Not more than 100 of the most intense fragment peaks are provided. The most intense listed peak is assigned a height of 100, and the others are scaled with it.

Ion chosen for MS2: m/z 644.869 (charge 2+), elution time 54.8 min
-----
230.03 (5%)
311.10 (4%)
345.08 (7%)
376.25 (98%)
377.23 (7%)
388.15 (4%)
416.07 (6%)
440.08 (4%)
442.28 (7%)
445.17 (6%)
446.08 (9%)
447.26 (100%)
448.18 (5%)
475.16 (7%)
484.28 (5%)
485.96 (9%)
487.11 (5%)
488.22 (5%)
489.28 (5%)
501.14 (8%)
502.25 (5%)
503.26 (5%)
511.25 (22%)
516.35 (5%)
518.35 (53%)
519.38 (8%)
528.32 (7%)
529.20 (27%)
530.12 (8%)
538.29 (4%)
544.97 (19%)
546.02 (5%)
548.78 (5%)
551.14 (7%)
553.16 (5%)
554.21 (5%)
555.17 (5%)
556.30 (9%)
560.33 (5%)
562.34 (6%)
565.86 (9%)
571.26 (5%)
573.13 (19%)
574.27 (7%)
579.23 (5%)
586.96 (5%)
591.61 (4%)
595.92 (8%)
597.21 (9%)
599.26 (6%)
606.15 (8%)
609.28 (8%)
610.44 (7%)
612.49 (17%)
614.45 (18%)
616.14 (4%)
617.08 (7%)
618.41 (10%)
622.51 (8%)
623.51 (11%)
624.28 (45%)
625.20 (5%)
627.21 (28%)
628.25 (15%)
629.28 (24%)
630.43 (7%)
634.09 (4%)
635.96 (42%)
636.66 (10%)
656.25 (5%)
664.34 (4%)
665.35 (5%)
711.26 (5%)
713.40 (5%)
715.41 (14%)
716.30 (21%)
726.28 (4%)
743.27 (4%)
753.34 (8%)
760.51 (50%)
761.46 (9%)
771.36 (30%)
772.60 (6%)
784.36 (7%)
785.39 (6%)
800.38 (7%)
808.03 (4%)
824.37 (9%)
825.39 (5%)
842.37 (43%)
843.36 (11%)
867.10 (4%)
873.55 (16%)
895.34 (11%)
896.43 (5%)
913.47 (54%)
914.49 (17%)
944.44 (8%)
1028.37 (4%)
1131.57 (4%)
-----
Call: AESGALIEAAK[+229.1629] (prob. 99%)
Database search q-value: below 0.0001
Peak annotations:
b4+	345.08
y1+	376.25
y1+ iso1	377.23
a5+	388.15
b5+	416.07
y2+	447.26
y2+ iso1	448.18
b6-H2O+	511.25
y3+	518.35
y3+ iso1	519.38
b6+	529.20
b6+ iso1	530.12
y9++	544.97
b7-H2O+	624.28
b7-H2O+ iso1	625.20
y4-H2O+	629.28
precursor-H2O++	635.96
b8-H2O+	753.34
y5+	760.51
y5+ iso1	761.46
b8+	771.36
b9-H2O+	824.37
b9-H2O+ iso1	825.39
b9+	842.37
b9+ iso1	843.36
y6+	873.55
b10-H2O+	895.34
b10-H2O+ iso1	896.43
b10+	913.47
b10+ iso1	914.49
y7+	944.44

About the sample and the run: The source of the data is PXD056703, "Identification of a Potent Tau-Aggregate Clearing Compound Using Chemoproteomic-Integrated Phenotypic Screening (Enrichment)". The sample was obtained from Homo sapiens. Sample details: strain: SH-SY5Y; material: cell lysate; extract: streptavidin enrichment of probe-labelled proteins. Digestion: trypsin. Spectra were acquired by CID fragmentation; the instrument was Orbitrap Fusion Lumos. Low-resolution MS/MS; allow 0.5 m/z on fragment masses.